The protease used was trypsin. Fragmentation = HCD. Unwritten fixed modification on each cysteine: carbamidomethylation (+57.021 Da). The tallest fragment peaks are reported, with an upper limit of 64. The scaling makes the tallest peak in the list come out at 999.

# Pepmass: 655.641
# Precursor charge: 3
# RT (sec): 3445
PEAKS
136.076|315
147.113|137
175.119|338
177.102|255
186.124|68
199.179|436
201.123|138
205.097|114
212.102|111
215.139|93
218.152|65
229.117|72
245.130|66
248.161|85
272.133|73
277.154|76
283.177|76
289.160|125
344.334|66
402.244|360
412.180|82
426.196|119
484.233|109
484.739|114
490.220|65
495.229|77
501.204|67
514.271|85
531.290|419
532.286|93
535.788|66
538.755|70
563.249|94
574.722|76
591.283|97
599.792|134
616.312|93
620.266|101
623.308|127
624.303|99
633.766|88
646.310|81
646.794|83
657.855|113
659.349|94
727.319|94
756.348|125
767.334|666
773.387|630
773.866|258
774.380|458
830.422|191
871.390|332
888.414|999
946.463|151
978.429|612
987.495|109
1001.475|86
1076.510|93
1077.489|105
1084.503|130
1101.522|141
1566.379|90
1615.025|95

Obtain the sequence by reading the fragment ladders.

Given a precursor m/z of 655.641 and a charge of 3+, the neutral mass equals 1963.901 Da.

y ladder as read from the C-terminus, with water plus a proton (19.018) as the base:
y1 175.119: +156.101 = R
y2 289.160: +114.041 = N
y3 402.244: +113.084 = L/I
y4 531.290: +129.046 = E
y5 659.349: +128.059 = Q
y6 773.387: +114.038 = N
y7 888.414: +115.027 = D
y? 1101.522: +213.108 = tentatively G + R, or N + V, order unknown
Intact peptide (MH+) less the final y ion: 863.39 = a gap, not read here

We read the b series from the N-terminus, starting from a proton (1.007):
b2 205.097: +204.090 = tentatively F + G, order unknown
b? 620.266: +415.169 = a gap, not read here
b? 767.334: +147.068 = F
b? 978.429: +211.095 = tentatively N + P, order unknown
b? 1077.489: +99.060 = V

The complement of y 1101.522 lies 97.06 from b 767.334: P
The complement of y 1101.522 lies 114.04 from b 978.429: a gap consistent with N, or G + G

These singly charged ions give only part of the sequence: <204.090><415.169>FP<114.04>VDNQELNR. Any L could be I.

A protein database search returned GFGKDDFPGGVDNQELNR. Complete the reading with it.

204.090: GF, 204.090 by calculation
415.169: GKDD, 415.170 by calculation
114.04: GG, 114.043 by calculation
The whole peptide comes to 1963.902 Da, against 1963.901 measured.

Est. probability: 0.99
Ion assignments:
888.414: y7
767.334: b7
773.387: y6
978.429: b10
531.290: y4
402.244: y3
175.119: y1
871.390: y7-NH3
177.102: a2
1101.522: y10
599.792: y11²⁺
1084.503: y10-NH3
289.160: y2
426.196: int(PGGVD)
205.097: b2
212.102: int(PGG)
1077.489: b11
620.266: b6
591.283: y11-NH3²⁺
659.349: y5
272.133: y2-NH3
186.124: int(GK)
245.130: int(FP)